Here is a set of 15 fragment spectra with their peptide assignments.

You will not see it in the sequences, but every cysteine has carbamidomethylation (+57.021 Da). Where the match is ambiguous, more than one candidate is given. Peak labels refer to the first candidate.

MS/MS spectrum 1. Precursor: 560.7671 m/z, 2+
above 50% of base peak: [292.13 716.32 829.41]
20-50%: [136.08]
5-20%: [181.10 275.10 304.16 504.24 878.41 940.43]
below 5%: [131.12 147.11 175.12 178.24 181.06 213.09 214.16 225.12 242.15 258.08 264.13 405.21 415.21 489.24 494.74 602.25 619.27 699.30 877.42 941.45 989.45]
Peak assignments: y6 = 716.32, b2 = 292.13, y7 = 829.41, immonium Y = 136.08, y4 = 504.24, b2-NH3 = 275.10, y8-NH3 = 940.43, y2 = 304.16, y5 = 619.27, b3 = 405.21, y1 = 175.12, y7^2 = 415.21, a2 = 264.13, internal QL = 242.15, internal QL-CO = 214.16, y6-NH3 = 699.30, y5-NH3 = 602.25, internal PD = 213.09
Possible sequences:
1. YQLPDAEER	99%
Matched intensity: 85% | Neutral mass: 1119.520 Da

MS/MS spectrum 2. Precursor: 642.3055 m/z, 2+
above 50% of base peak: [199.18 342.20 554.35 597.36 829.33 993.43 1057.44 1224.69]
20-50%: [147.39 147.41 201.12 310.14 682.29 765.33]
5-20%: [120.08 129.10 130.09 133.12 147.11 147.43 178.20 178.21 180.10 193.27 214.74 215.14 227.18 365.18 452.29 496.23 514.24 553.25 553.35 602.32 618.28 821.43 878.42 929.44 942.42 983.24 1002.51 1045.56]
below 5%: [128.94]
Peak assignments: y9-CH4SO = 993.43, a2 = 199.18, y9 = 1057.44, y7 = 829.33, b3 = 342.20, y7-CH4SO = 765.33, y6 = 682.29, y2-NH3 = 201.12, b2 = 227.18, y1-H2O = 129.10, y1-NH3 = 130.09, y8 = 942.42, y5 = 553.25, y1 = 147.11, y3 = 365.18, b5 = 602.32, y4 = 496.23
Possible sequences:
1. LLDIM[Oxidation]EGMM[Oxidation]AK	85%
2. LLDIM[Oxidation]EGM[Oxidation]MAK	10%
Matched intensity: 52% | Neutral mass: 1282.596 Da

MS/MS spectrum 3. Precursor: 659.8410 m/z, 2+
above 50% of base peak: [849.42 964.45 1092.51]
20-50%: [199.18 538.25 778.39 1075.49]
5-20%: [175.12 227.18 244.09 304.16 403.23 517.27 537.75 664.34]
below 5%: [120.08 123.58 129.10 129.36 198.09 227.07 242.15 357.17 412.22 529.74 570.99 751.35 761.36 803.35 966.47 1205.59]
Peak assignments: y8 = 964.45, y9 = 1092.51, y7 = 849.42, a2 = 199.18, y9-NH3 = 1075.49, y6 = 778.39, y9-NH3^2 = 538.25, y5 = 664.34, y9-H2O^2 = 537.75, y1 = 175.12, y4 = 517.27, b2 = 227.18, y2 = 304.16, y3 = 403.23, internal QD = 244.09, y6-NH3 = 761.36, y10 = 1205.59, internal LQ = 242.15, immonium F = 120.08
Possible sequences:
1. LLQDANFNVER	99%
Matched intensity: 92% | Neutral mass: 1317.667 Da

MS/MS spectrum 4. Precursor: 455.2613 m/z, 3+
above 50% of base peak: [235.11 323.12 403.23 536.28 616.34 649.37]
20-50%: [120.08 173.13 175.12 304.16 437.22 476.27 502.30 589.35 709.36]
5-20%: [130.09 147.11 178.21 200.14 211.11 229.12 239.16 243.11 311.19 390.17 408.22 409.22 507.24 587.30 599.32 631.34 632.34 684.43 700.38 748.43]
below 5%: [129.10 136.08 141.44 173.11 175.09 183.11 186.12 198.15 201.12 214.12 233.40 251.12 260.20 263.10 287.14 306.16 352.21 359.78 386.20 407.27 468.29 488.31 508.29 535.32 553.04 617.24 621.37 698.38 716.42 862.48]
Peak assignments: b6 = 649.37, y3 = 403.23, y5 = 616.34, b5 = 536.28, y4 = 502.30, y1 = 175.12, y10^2 = 589.35, y2 = 304.16, b4 = 437.22, y5-NH3 = 599.32, b7 = 748.43, internal VE-H2O = 211.11, a4 = 409.22, internal VE = 229.12, a5 = 508.29, internal VN-CO = 186.12, y6-NH3 = 698.38, y3-NH3 = 386.20, internal VN = 214.12, internal VE-CO = 201.12, b8 = 862.48, y2-NH3 = 287.14, a6 = 621.37
Possible sequences:
1. GEHIVLVNVVER	99%
Matched intensity: 57% | Neutral mass: 1362.762 Da

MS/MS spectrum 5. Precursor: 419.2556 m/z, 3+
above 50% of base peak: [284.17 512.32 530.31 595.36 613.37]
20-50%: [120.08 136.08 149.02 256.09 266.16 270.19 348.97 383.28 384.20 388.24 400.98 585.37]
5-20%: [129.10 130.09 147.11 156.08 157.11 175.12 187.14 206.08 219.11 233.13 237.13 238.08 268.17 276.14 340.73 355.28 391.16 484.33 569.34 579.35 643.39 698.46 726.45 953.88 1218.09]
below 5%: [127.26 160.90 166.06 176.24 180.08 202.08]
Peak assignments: b4 = 512.32, y4 = 530.31, b5 = 613.37, y2 = 284.17, b5-H2O = 595.36, y2-H2O = 266.16, internal FVH = 384.20, immonium F = 120.08, a5 = 585.37, b2 = 270.19, a3 = 355.28, y1 = 147.11, y5 = 643.39, internal VH = 237.13, a6 = 698.46, b6 = 726.45, y1-H2O = 129.10, a4 = 484.33, y1-NH3 = 130.09
Possible sequences:
1. RLLETIFVHK	99%
Matched intensity: 64% | Neutral mass: 1254.745 Da

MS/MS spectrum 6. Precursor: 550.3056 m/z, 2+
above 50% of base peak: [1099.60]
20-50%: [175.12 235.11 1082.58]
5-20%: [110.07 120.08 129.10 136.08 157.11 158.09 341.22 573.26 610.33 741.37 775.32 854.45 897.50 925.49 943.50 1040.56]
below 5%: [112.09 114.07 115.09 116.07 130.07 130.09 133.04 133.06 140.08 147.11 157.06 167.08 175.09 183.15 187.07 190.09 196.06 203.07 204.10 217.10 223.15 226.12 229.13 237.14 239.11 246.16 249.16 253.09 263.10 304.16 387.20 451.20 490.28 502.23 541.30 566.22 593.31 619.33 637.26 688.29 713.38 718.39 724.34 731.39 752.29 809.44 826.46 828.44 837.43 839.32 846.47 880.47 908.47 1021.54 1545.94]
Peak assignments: precursor = 1099.60, y1 = 175.12, y8 = 943.50, b6 = 741.37, y1-H2O = 157.11, b8 = 925.49, y1-NH3 = 158.09, b5 = 610.33, b7 = 854.45, a8 = 897.50, precursor-H2O^2 = 541.30, a6 = 713.38, immonium R-NH3 = 112.09, y2-NH3 = 229.13, a7 = 826.46, b6-NH3 = 724.34, y6 = 718.39, y4 = 490.28, y5 = 619.33, b2-NH3 = 237.14, b5-NH3 = 593.31, b7-NH3 = 837.43, b8-NH3 = 908.47, y7-H2O = 828.44, y2 = 246.16
Possible sequences:
1. RPQVEMLAR	99%
Matched intensity: 51% | Neutral mass: 1098.597 Da

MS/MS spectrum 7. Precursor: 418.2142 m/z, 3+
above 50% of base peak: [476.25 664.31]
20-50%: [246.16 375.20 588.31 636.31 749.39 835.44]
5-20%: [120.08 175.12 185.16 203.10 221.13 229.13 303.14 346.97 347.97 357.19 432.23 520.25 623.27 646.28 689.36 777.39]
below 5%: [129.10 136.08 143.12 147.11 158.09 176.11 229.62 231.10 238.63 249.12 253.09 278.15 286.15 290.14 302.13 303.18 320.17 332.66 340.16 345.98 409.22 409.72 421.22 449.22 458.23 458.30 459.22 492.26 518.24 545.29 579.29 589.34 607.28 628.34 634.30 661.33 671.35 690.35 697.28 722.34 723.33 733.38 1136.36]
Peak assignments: b6 = 664.31, y4 = 476.25, y2 = 246.16, a6 = 636.31, y3 = 375.20, a7 = 749.39, y1 = 175.12, b7 = 777.39, b4 = 520.25, y2-NH3 = 229.13, b2-NH3 = 303.14, y3-H2O = 357.19, internal TE-CO = 203.10, y1-NH3 = 158.09, y4^2 = 238.63, immonium Y = 136.08, b5 = 607.28, internal TE = 231.10, b3 = 449.22, a4 = 492.26, a5 = 579.29, b2 = 320.17, internal TEA = 302.13, y6-H2O = 628.34, a3 = 421.22, y4-NH3 = 459.22, y7 = 733.38, y4-H2O^2 = 229.62, y4-H2O = 458.23, b6^2 = 332.66, y10^2 = 545.29, internal RE = 286.15
Possible sequences:
1. YREASGITEAR	99%
Matched intensity: 70% | Neutral mass: 1251.621 Da

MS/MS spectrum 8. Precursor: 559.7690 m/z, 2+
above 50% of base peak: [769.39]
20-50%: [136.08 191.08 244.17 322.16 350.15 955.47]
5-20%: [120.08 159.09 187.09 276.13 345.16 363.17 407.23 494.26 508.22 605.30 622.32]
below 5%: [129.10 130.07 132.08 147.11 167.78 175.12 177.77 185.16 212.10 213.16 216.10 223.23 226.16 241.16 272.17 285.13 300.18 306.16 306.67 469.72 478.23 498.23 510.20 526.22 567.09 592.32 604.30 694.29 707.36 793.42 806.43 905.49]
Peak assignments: y6 = 769.39, immonium Y = 136.08, a2 = 322.16, y2 = 244.17, y7 = 955.47, b2 = 350.15, internal FQ = 276.13, immonium W = 159.09, y4 = 494.26, y5 = 622.32, y3 = 407.23, internal FQS-H2O = 345.16, internal FQS = 363.17, immonium F = 120.08, y5-NH3 = 605.30, y1 = 147.11, y2-H2O = 226.16, y7-NH3^2 = 469.72, y1-H2O = 129.10, y7^2 = 478.23, y5-H2O = 604.30, internal QS = 216.10
Possible sequences:
1. YWFQSYPK	99%
Matched intensity: 77% | Neutral mass: 1117.523 Da

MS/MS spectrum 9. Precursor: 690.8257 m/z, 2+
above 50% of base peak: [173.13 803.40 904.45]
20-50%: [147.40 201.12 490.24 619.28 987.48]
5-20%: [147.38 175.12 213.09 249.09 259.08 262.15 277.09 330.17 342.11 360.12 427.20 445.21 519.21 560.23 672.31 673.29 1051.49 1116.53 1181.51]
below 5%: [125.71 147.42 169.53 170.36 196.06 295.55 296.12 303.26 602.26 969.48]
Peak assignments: y8 = 904.45, y7 = 803.40, a2 = 173.13, y5 = 619.28, b2 = 201.12, y9-CH4SO = 987.48, y4 = 490.24, y10-CH4SO = 1116.53, internal EM[Oxidation] = 277.09, b3 = 330.17, y9 = 1051.49, b5-H2O = 560.23, internal EM[Oxidation]-H2O = 259.08, internal M[Oxidation]T = 249.09, y2 = 262.15, y1 = 175.12, y6-H2O = 672.31, y6-NH3 = 673.29, y5-NH3 = 602.26
Possible sequences:
1. SLEM[Oxidation]TIAENNSR	99%
Matched intensity: 80% | Neutral mass: 1379.637 Da

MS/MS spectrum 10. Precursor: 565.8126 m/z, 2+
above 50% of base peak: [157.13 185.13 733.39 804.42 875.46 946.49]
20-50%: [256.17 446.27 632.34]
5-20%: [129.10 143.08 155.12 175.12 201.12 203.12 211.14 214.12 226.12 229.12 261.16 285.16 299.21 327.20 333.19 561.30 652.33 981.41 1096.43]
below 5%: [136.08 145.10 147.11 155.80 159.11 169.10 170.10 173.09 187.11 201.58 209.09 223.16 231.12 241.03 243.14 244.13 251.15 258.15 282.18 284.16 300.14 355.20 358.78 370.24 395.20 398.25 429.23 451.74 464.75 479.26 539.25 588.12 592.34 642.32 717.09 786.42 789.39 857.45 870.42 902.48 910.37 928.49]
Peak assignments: y10 = 946.49, y8 = 804.42, y7 = 733.39, y9 = 875.46, b2 = 185.13, a2 = 157.13, b3 = 256.17, y6 = 632.34, y4 = 446.27, y5 = 561.30, b4 = 327.20, internal DL = 229.12, internal LS = 201.12, internal AAA = 214.12, internal AA = 143.08, y3 = 333.19, a4 = 299.21, y1 = 175.12, internal AAT-H2O = 226.12, y9-H2O = 857.45, y10-H2O = 928.49, y10-H2O^2 = 464.75, y9-H2O^2 = 429.23, internal AT = 173.09, y8-H2O = 786.42, internal AAT = 244.13, internal AT-CO = 145.10
Possible sequences:
1. ALAAATADLSAR	99%
Matched intensity: 78% | Neutral mass: 1129.611 Da

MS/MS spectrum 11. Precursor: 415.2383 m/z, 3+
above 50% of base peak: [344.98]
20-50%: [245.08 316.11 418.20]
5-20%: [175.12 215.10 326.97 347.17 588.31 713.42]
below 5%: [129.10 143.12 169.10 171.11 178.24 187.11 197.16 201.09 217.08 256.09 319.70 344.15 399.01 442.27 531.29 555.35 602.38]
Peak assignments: y4 = 418.20, y3 = 347.17, y6 = 588.31, b7 = 713.42, y1 = 175.12, y5 = 531.29, b4 = 442.27, b5 = 555.35, b6-H2O^2 = 319.70
Possible sequences:
1. KIAELTGIAGDR	99%
Matched intensity: 21% | Neutral mass: 1242.693 Da

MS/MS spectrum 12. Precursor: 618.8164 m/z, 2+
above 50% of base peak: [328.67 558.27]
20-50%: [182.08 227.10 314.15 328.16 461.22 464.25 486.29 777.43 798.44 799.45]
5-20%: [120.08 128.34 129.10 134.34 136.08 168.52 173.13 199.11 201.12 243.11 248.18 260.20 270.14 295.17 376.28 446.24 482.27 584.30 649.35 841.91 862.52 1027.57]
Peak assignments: b5 = 558.27, b3 = 314.15, y1 = 182.08, b4 = 461.22, b2 = 243.11, immonium Y = 136.08, immonium F = 120.08, y2 = 295.17
Possible sequences:
1. QNAFPPLSSLY	99%
Matched intensity: 31% | Neutral mass: 1235.618 Da

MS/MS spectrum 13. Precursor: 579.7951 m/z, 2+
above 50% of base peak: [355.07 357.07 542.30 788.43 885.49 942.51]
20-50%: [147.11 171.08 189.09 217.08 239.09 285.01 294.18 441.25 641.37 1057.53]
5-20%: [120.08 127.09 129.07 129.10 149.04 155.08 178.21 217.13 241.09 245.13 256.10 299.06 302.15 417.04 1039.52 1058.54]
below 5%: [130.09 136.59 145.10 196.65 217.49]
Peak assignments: y8 = 942.51, y7 = 885.49, y6 = 788.43, y4 = 542.30, b2 = 217.08, y5 = 641.37, a2 = 189.09, y2 = 294.18, y9 = 1057.53, y1 = 147.11, y3 = 441.25, internal GPF = 302.15, immonium F = 120.08, y9-H2O = 1039.52, internal GP-CO = 127.09, internal GP = 155.08, internal PF-CO = 217.13, b3-H2O = 256.10, y1-H2O = 129.10, internal PF = 245.13, y1-NH3 = 130.09
Possible sequences:
1. TDGPFVTFFK	99%
Matched intensity: 67% | Neutral mass: 1157.576 Da

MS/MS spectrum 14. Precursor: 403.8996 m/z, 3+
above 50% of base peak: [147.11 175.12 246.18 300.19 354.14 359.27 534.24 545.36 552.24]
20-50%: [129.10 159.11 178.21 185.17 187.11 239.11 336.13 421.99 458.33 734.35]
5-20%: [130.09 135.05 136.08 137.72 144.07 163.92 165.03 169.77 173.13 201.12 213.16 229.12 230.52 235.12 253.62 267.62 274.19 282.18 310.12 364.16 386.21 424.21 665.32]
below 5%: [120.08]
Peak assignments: y1 = 147.11, b3 = 354.14, y3 = 359.27, y2 = 246.18, b5 = 552.24, y5 = 545.36, b5-H2O = 534.24, internal LSV = 300.19, internal VL-CO = 185.17, internal SV-CO = 159.11, internal SV = 187.11, y1-H2O = 129.10, b7-H2O = 734.35, y4 = 458.33, internal TH = 239.11, b3-H2O = 336.13, y1-NH3 = 130.09, internal VL = 213.16, internal HP = 235.12, internal LSV-H2O = 282.18, b6 = 665.32, b5-H2O^2 = 267.62, internal LS = 201.12, internal LS-CO = 173.13
Possible sequences:
1. DTHPTLSVLVK	99%
Matched intensity: 79% | Neutral mass: 1208.677 Da

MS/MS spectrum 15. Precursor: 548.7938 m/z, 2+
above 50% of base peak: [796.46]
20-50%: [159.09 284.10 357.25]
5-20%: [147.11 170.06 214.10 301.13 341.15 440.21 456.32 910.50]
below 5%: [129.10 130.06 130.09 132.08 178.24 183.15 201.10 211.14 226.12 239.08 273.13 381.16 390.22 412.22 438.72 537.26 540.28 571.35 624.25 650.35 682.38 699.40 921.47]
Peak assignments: y7 = 796.46, b2-NH3 = 284.10, immonium W = 159.09, y3 = 357.25, internal PQDV = 440.21, internal PQD = 341.15, b2 = 301.13, y4 = 456.32, y1 = 147.11, y8 = 910.50, y6 = 699.40, y5 = 571.35, precursor-NH3^2 = 540.28, y1-H2O = 129.10, internal PQ = 226.12, a2 = 273.13, y6-NH3 = 682.38, internal PL = 211.14, y7-NH3^2 = 390.22, internal PQDVP = 537.26, internal PL-CO = 183.15, y1-NH3 = 130.09, b3-NH3 = 381.16
Possible sequences:
1. WNPQDVPLK	99%
Matched intensity: 84% | Neutral mass: 1095.573 Da

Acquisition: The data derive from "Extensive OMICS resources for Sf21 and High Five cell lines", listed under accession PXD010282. The study covers Spodoptera frugiperda and Trichoplusia ni. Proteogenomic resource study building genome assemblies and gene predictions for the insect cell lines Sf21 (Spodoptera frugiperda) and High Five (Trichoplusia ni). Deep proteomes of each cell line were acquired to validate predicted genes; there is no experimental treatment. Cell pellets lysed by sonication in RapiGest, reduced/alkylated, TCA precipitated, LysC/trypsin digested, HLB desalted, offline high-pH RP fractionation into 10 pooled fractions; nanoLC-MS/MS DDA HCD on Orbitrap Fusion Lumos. Proteolysis was carried out with trypsin. Peaks come from MaxQuant's processed lists, in which most multiply charged fragments are given as 1+.